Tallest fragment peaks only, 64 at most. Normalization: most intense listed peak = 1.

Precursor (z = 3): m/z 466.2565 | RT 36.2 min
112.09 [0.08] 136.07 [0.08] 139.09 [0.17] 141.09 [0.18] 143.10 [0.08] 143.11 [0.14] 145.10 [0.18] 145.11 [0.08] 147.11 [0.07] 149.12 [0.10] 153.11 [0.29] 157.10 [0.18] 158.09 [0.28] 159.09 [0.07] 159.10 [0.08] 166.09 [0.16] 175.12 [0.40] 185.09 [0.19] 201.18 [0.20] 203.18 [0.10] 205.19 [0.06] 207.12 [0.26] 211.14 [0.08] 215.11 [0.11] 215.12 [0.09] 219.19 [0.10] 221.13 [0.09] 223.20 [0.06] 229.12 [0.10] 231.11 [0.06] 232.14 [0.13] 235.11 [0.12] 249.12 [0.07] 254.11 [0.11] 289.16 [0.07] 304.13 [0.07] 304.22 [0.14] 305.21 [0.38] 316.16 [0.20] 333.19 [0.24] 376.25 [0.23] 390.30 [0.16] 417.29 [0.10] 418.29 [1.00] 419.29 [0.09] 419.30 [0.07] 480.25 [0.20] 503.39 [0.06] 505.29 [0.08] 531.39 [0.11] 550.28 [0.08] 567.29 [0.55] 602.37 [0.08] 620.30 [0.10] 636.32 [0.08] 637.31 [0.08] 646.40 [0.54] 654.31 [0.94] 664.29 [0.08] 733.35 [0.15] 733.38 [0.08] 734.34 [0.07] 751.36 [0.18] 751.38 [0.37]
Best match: [iTRAQ8plex]-LLDPSSFTGR - 0.99
Elemental formula: C55[13C]7H101N16[15N]O19
Precursor mass error: -13.4 ppm
Explained intensity: 62%
Bonds covered: 9 of 9
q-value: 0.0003
Taxon: Felis catus
Neutral mass: 1395.748 Da
Order not fixed by the main ion series: none
Assignments: {"Imm-R-NH3": 112.09, "internal PS-CO": 157.10, "y1-NH3+": 158.09, "y1+": 175.12, "internal PS": 185.09, "y2-NH3+": 215.11, "internal FT-CO": 221.13, "internal LD": 229.12, "internal FT-H2O": 231.11, "y2+": 232.14, "internal SF": 235.11, "internal FT": 249.12, "tag ion": 305.21, "y3-NH3+": 316.16, "y3+": 333.19, "a1+": 390.30, "b1+": 418.29, "y4+": 480.25, "a2+": 503.39, "b2+": 531.39, "y5+": 567.29, "y6-H2O+": 636.32, "b3+": 646.40, "y6+": 654.31, "y7-H2O+": 733.35, "y7-NH3+": 734.34, "y7+": 751.38}

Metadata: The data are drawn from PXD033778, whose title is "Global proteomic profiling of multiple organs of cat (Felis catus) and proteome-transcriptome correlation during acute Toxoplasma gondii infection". The sample was prepared from Felis catus. Conditions of this sample: time: 7 days post-infection. The peptides come from proteins digested with trypsin. The mass spectrometer used for acquisition was TripleTOF 5600.